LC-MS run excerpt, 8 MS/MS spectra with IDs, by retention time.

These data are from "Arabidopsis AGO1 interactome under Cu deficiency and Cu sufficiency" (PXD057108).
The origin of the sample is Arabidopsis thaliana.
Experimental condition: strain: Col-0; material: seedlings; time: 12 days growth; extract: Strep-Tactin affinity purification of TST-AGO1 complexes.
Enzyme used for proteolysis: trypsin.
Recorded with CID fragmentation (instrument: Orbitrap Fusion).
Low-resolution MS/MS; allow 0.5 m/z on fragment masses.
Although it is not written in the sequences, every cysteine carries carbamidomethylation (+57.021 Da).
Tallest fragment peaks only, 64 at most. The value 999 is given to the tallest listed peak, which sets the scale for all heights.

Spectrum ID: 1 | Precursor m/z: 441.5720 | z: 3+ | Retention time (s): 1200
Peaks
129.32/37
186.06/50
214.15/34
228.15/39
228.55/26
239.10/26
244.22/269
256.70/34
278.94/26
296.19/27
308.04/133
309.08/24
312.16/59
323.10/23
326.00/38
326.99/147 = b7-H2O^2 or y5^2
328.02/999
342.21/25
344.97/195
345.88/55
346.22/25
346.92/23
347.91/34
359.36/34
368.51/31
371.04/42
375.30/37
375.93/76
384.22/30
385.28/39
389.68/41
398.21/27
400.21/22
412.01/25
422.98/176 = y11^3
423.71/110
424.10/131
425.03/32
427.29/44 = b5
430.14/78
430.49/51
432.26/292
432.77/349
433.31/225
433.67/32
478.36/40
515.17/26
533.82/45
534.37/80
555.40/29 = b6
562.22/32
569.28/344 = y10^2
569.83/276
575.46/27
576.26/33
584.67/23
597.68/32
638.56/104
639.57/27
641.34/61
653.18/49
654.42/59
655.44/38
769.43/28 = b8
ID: GKAIGKDVDYEK (90%)
PTMs: none

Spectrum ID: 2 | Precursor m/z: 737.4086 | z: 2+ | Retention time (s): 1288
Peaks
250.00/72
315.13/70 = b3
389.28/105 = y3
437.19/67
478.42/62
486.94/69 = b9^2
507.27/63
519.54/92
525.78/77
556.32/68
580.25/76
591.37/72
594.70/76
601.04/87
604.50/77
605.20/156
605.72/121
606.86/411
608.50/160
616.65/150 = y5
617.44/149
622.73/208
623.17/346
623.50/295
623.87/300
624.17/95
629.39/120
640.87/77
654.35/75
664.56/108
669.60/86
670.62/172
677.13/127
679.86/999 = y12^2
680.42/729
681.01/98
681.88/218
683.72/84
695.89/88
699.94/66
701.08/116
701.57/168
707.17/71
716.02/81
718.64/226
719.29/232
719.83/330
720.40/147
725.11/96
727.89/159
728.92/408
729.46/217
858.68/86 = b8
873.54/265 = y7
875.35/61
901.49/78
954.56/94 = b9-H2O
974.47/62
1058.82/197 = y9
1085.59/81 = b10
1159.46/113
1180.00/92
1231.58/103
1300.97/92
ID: DKATGKEQNITIR (99%)
PTMs: none

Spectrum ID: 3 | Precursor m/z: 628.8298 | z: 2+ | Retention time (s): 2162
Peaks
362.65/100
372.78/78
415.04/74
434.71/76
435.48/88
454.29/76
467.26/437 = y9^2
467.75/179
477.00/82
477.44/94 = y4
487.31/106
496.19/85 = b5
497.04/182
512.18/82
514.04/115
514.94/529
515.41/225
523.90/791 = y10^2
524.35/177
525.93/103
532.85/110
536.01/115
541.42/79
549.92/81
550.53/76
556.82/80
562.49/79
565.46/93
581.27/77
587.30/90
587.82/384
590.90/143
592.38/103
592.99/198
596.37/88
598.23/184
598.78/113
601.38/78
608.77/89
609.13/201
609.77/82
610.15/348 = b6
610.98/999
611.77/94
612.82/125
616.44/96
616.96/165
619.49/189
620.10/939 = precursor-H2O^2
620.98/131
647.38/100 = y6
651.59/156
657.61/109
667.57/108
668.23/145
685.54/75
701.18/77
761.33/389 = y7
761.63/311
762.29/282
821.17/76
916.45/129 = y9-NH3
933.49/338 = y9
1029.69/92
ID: (pyro)-QVIGDNGLDSKK (99%)
PTMs: cyclisation to pyroglutamate on the N-terminus

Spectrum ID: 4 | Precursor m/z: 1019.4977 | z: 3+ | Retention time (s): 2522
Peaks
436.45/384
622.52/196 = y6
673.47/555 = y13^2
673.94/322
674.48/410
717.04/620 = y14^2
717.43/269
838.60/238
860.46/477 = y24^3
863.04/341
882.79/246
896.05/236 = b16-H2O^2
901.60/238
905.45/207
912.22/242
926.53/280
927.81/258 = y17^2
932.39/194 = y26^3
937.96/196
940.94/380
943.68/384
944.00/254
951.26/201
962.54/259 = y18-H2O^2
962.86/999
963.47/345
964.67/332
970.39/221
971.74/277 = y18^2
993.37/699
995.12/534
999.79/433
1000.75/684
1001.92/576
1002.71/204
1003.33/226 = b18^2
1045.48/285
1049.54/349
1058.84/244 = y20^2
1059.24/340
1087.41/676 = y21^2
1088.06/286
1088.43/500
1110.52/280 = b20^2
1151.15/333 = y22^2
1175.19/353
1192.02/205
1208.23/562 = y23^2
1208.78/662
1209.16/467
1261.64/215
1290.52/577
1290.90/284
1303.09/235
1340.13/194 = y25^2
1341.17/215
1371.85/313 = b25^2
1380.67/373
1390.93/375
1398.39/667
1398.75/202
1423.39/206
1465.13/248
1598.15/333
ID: YVDTYNQGSSSMYQSPPVQSSKPPIPAK (90%)
PTMs: none

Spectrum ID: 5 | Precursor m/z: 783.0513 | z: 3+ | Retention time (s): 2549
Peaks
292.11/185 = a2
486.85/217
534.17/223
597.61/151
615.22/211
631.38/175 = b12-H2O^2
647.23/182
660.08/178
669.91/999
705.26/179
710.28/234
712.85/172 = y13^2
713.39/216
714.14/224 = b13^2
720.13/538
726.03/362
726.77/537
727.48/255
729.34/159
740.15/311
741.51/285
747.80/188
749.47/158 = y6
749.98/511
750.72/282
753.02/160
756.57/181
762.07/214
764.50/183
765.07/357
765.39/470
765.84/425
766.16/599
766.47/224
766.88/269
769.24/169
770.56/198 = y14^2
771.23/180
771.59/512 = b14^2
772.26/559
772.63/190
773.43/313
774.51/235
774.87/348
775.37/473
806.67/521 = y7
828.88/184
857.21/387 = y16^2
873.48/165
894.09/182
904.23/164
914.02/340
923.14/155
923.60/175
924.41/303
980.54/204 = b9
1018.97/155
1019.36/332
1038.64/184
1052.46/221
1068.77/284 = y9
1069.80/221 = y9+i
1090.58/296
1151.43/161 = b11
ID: RYEQGSSDGGNKFDGLNLYVK (90%)
PTMs: none

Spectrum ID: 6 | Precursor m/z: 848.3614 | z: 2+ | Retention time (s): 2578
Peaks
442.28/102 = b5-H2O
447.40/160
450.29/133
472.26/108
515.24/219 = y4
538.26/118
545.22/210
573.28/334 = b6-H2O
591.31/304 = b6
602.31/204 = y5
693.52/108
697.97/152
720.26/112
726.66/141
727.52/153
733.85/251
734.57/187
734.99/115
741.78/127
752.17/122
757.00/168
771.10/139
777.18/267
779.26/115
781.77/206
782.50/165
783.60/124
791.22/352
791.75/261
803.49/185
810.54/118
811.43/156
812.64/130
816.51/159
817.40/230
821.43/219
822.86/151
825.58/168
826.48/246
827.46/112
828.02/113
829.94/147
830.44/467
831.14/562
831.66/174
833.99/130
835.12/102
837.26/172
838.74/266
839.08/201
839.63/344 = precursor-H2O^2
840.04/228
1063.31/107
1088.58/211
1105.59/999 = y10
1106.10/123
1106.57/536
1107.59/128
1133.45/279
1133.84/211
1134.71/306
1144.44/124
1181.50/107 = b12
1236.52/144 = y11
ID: SPMGSMPGSFDSPNER (90%)
PTMs: none

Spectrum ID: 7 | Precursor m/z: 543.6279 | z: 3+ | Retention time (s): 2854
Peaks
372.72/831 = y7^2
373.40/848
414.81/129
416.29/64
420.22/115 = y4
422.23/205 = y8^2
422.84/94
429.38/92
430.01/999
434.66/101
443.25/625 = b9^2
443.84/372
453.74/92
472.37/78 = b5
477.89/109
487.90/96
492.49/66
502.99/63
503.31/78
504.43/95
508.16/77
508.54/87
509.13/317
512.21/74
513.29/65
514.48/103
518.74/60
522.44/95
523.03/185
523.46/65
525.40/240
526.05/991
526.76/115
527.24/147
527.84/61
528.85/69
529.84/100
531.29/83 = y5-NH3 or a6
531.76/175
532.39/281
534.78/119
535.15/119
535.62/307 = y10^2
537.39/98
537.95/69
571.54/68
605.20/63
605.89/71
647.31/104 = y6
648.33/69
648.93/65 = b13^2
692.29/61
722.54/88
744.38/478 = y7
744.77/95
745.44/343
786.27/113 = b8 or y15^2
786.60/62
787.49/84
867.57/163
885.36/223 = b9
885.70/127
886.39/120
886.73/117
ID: GESVVSNLVPVQSASR (90%)
PTMs: none

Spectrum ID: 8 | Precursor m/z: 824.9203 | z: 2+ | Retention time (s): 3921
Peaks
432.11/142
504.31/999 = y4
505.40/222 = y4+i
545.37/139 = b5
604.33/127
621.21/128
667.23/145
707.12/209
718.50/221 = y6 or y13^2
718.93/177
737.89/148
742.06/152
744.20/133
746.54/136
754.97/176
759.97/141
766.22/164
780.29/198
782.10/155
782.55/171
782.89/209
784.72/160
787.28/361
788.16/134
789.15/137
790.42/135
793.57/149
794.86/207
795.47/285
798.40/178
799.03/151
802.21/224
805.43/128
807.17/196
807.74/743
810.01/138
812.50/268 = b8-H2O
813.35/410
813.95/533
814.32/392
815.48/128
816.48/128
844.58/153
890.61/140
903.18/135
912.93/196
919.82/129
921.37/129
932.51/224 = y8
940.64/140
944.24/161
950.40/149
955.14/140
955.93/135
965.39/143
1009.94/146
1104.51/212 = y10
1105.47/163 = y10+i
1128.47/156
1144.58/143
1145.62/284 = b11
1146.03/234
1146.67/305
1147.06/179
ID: NVFAIGDITDVPEMK (90%)
PTMs: none